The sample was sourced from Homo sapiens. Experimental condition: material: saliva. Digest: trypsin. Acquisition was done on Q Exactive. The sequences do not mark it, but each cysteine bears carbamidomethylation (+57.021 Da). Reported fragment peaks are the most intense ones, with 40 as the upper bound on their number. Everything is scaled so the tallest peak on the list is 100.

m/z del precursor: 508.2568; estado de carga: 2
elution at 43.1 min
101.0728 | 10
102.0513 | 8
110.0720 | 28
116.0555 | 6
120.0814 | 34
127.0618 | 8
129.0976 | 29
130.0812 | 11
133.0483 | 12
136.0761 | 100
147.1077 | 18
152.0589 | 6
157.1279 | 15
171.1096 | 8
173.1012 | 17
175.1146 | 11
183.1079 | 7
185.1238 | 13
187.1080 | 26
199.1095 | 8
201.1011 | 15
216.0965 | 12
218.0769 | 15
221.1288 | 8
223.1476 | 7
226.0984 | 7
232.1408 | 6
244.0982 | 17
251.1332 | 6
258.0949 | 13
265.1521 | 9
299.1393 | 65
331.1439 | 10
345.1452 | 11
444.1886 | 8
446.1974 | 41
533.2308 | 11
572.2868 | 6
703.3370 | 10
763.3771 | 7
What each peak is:
187.11 y2
331.14 b3
444.19 y4
572.29 y5
Peptide call: CGLIKPCPA - 75%
Precursor neutral mass: 1014.499 Da